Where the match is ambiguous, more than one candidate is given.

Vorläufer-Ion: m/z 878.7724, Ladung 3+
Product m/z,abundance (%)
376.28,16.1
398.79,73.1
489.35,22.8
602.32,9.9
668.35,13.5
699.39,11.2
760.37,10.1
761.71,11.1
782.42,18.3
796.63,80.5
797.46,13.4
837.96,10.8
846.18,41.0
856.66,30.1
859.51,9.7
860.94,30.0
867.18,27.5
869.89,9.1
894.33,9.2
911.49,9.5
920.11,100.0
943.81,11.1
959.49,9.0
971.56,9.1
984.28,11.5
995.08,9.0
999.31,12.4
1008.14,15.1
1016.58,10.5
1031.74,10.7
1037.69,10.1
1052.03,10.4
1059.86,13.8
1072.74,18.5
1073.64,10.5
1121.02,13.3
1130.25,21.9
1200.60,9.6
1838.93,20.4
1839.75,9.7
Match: DQVGEDNWQQFSEQFPPLLK(+229.16) (probable)
PTMs: a TMT 6/10/11-plex tag on K20
Chemical formula: C117[13C]4H177N28[15N]O37
Monoisotopic mass: 2633.2965 Da
Precursor error: -0.4 ppm
Intensity explained: 65%
Bonds covered: 8 of 19
Source protein: Transportin-2 (TNPO2, O14787)
Species: Homo sapiens
Order taken from the database: D1-W8, Q10-Q14
Fragment matches:
y(1): 376.28
y(5) 2+: 398.79
y(2): 489.35
y(3): 602.32
y(4): 699.39
b(13) 2+ or y(11) 2+: 782.42
y(5): 796.63
y(5) iso1: 797.46
y(12) 2+: 846.18
b(15) 2+: 920.11
y(6): 943.81
b(16)-H2O 2+: 959.49
b(17)-H2O 2+: 1008.14
b(9): 1072.74
b(19)-H2O 2+: 1121.02
b(19) 2+: 1130.25
b(10) or y(8): 1200.60
b(15): 1838.93
b(15) iso1: 1839.75

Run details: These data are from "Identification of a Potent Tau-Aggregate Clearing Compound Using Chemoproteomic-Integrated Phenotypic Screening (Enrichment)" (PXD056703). Material from Homo sapiens was analysed. For digestion, trypsin was used. Acquisition details: instrument Orbitrap Fusion Lumos, fragmentation CID. The fragment scans are low resolution (about ±0.5 m/z).